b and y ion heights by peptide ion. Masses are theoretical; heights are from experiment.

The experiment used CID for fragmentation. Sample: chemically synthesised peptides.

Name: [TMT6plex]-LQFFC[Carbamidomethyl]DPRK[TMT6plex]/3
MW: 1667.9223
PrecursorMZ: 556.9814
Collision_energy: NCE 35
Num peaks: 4
315.2184 100 y(3)++
376.2757 6 y(1)
471.3128 2 b(2)
1040.5073 33 b(6)

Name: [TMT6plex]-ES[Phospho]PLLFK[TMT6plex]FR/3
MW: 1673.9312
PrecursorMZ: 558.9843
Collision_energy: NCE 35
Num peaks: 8
359.2128 1 b(1)
413.7605 6 y(4)++
470.3025 4 y(5)++
526.2112 100 b(2)
575.3709 56 y(7)++
736.3480 2 b(4)
750.9171 3 b(8)++
849.4321 2 b(5)

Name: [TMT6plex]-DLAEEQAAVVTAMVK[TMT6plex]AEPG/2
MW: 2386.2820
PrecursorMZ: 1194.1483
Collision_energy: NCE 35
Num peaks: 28
345.1971 1 b(1)
458.2812 2 b(2)
529.3184 2 b(3)
658.3609 4 b(4)
730.4297 4 y(5)
787.4035 5 b(5)
829.4981 2 y(6)
915.4621 7 b(6)
960.5386 6 y(7)
986.4992 8 b(7)
1008.0660 16 b(15)++
1031.5757 4 y(8)
1043.5846 9 b(16)++
1057.5364 12 b(8)
1108.1058 100 b(17)++
1132.6234 8 y(9)
1156.6047 16 b(9)
1231.6918 8 y(10)
1255.6731 9 b(10)
1330.7601 4 y(11)
1356.7208 2 b(11)
1401.7974 4 y(12)
1472.8345 3 y(13)
1558.7985 3 b(13)
1600.8929 2 y(14)
1657.8668 2 b(14)
1729.9355 1 y(15)
1858.9781 1 y(16)

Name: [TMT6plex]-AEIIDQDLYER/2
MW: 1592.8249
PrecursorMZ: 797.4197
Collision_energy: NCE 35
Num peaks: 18
301.2073 7 b(1)
430.2499 25 b(2)
467.2249 3 y(3)
543.3340 20 b(3)
580.3090 90 y(4)
656.4180 21 b(4)
695.3359 5 y(5)
771.4450 100 b(5)
823.3945 63 y(6)
899.5035 6 b(6)
938.4214 16 y(7)
1014.5305 85 b(7)
1051.5055 20 y(8)
1127.6146 17 b(8)
1164.5895 22 y(9)
1290.6779 8 b(9)
1293.6321 11 y(10)
1419.7205 14 b(10)

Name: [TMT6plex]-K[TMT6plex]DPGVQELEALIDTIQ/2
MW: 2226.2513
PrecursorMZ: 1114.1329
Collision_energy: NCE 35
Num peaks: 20
587.4281 7 b(1)
663.3951 14 b(8)++
702.4033 88 y(6)
727.9164 45 b(9)++
763.4349 100 b(10)++
819.9770 65 b(11)++
856.5293 1 b(4)
876.5190 51 b(12)++
934.0325 57 b(13)++
955.5977 7 b(5)
984.5563 18 b(14)++
1041.0984 4 b(15)++
1083.6562 3 b(6)
1212.6989 6 b(7)
1325.7830 6 b(8)
1454.8256 9 b(9)
1525.8108 18 y(14)
1638.9467 7 b(11)
1752.0308 4 b(12)
1867.0577 1 b(13)

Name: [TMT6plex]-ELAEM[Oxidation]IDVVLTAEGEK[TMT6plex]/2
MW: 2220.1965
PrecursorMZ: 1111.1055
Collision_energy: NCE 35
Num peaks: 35
359.2128 17 b(1)
376.2757 32 y(1)
472.2969 21 b(2)
505.3183 7 y(2)
543.3340 27 b(3)
562.3398 53 y(3)
587.8477 2 y(9)++
645.3611 1 y(10)++
672.3766 52 b(4)
691.3824 24 y(4)
762.4195 45 y(5)
819.4120 27 b(5)
839.9422 4 y(13)++
863.4672 68 y(6)
875.4608 1 y(14)++
932.0027 4 y(15)++
932.4960 26 b(6)
976.5513 100 y(7)
1047.5229 71 b(7)
1075.6196 69 y(8)
1146.5914 39 b(8)
1174.6881 80 y(9)
1245.6598 46 b(9)
1289.7150 54 y(10)
1358.7439 24 b(10)
1402.7991 24 y(11)
1459.7915 9 b(11)
1530.8286 3 b(12)
1549.8345 14 y(12)
1659.8712 14 b(13)
1678.8771 6 y(13)
1716.8927 2 b(14)
1749.9142 11 y(14)
1845.9353 13 b(15)
1862.9983 5 y(15)

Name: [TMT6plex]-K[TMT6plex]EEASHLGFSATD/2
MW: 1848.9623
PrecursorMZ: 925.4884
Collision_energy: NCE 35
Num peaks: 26
306.1296 1 y(3)
503.2354 3 y(10)++
540.2300 10 y(5)
567.7567 1 y(11)++
570.8243 39 b(6)++
587.4281 9 b(1)
597.2515 5 y(6)
627.3663 69 b(7)++
655.8771 77 b(8)++
710.3356 10 y(7)
716.4707 21 b(2)
729.4113 100 b(9)++
772.9273 35 b(10)++
808.4459 55 b(11)++
845.5133 38 b(3)
847.3945 30 y(8)
858.9697 62 b(12)++
934.4265 2 y(9)
1003.5825 15 b(5)
1005.4636 9 y(10)
1134.5062 5 y(11)
1140.6414 32 b(6)
1253.7255 20 b(7)
1263.5488 5 y(12)
1310.7468 5 b(8)
1457.8153 1 b(9)

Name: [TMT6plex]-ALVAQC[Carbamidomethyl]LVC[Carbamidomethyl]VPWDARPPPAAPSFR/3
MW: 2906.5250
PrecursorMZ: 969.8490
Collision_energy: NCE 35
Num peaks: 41
301.2073 7 b(1)
373.2032 1 y(7)++
414.2914 13 b(2)
421.7296 4 y(8)++
470.2560 4 y(9)++
506.2722 4 y(4)
513.3598 15 b(3)
548.3065 1 y(10)++
577.3093 3 y(5)
584.3969 100 b(4)
641.3386 3 y(12)++
648.3464 1 y(6)
712.4555 9 b(5)
734.3782 3 y(13)++
745.3992 4 y(7)
782.9046 19 y(14)++
832.4388 3 y(15)++
842.4519 4 y(8)
872.4861 7 b(6)
912.4541 10 y(16)++
939.5047 47 y(9)
985.5702 22 b(7)
1018.5304 2 y(18)++
1084.6387 9 b(8)
1098.5457 15 y(19)++
1162.5750 6 y(20)++
1166.6429 10 y(11)
1198.0935 28 y(21)++
1201.6373 7 b(20)++
1244.6693 8 b(9)
1247.6277 17 y(22)++
1250.1637 2 b(21)++
1293.6798 1 b(22)++
1304.1698 12 y(23)++
1343.7377 14 b(10)
1367.2140 4 b(23)++
1467.7491 3 y(13)
1564.8019 1 y(14)
1663.8704 1 y(15)
1741.8967 11 b(13)
1812.9338 1 b(14)

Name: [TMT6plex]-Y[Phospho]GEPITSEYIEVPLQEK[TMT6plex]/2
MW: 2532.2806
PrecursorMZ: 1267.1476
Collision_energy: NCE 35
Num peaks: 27
376.2757 4 y(1)
473.1999 3 b(1)
505.3183 5 y(2)
530.2213 3 b(2)
633.3769 6 y(3)
659.2639 17 b(3)
746.4610 2 y(4)
756.3167 3 b(4)
843.5137 100 y(5)
869.4008 14 b(5)
938.0193 1 y(14)++
942.5822 26 y(6)
970.4484 2 b(6)
1057.4805 2 b(7)
1071.6248 16 y(7)
1184.7089 11 y(8)
1186.5231 9 b(8)
1347.7721 11 y(9)
1349.5864 14 b(9)
1462.6704 15 b(10)
1476.8147 3 y(10)
1563.8468 7 y(11)
1591.7130 18 b(11)
1664.8944 9 y(12)
1690.7815 46 b(12)
1875.0312 9 y(14)
1900.9183 2 b(14)

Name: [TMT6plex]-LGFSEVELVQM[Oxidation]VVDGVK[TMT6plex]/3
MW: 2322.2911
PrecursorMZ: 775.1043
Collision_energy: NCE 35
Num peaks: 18
343.2543 1 b(1)
376.2757 100 y(1)
475.3441 7 y(2)
496.7860 1 y(7)++
532.3656 16 y(3)
647.3926 10 y(4)
666.8915 1 y(10)++
731.4128 4 y(11)++
746.4610 11 y(5)
763.4188 7 b(5)
845.5294 3 y(6)
862.4872 3 b(6)
962.5186 6 y(15)++
991.5298 3 b(7)
992.5648 3 y(7)
1104.6139 4 b(8)
1203.6823 14 b(9)
1331.7408 3 b(10)

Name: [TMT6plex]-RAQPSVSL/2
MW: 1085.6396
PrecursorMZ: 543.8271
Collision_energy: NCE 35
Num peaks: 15
219.1339 17 y(2)
318.2024 2 y(3)
341.7135 6 b(4)++
385.2296 55 b(5)++
386.2713 12 b(1)
405.2344 2 y(4)
434.7637 73 b(6)++
457.3084 8 b(2)
478.2798 100 b(7)++
502.2871 25 y(5)
585.3670 36 b(3)
630.3457 2 y(6)
769.4518 12 b(5)
868.5202 28 b(6)
955.5522 4 b(7)

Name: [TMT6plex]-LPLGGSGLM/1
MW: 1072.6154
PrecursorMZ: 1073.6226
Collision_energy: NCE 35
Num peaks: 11
343.2543 15 b(1)
440.3070 5 b(2)
521.2388 4 y(6)
553.3911 13 b(3)
610.4125 11 b(4)
634.3229 2 y(7)
667.4340 9 b(5)
731.3756 100 y(8)
754.4661 16 b(6)
811.4875 29 b(7)
924.5716 68 b(8)

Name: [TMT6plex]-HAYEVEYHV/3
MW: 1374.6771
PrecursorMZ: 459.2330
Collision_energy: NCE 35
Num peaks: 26
184.1182 2 b(1)++
219.6367 7 b(2)++
255.1452 9 y(2)
274.1292 1 y(4)++
301.1684 38 b(3)++
323.6634 15 y(5)++
365.6897 100 b(4)++
367.2291 35 b(1)
388.1847 1 y(6)++
415.2239 44 b(5)++
418.2085 34 y(3)
438.2662 65 b(2)
469.7163 6 y(7)++
479.7452 35 b(6)++
505.2349 2 y(8)++
547.2511 43 y(4)
561.2769 15 b(7)++
601.3296 20 b(3)
629.8063 16 b(8)++
646.3195 62 y(5)
730.3721 25 b(4)
775.3621 41 y(6)
829.4406 2 b(5)
938.4254 4 y(7)
958.4832 4 b(6)
1121.5465 1 b(7)

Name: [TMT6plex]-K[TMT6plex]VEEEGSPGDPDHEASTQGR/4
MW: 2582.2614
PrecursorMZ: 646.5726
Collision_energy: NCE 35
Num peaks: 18
408.2732 1 b(3)++
443.2123 12 y(8)++
461.2467 2 y(4)
472.7945 1 b(4)++
537.3158 2 b(5)++
548.2787 4 y(5)
549.2521 48 y(10)++
565.8265 1 b(6)++
609.3425 5 b(7)++
612.6440 4 b(13)+++
619.3158 10 y(6)
655.6583 5 b(14)+++
679.3373 3 b(15)+++
686.4965 1 b(2)
743.8931 100 b(10)++
748.3584 7 y(7)
849.9330 9 b(12)++
885.4173 2 y(8)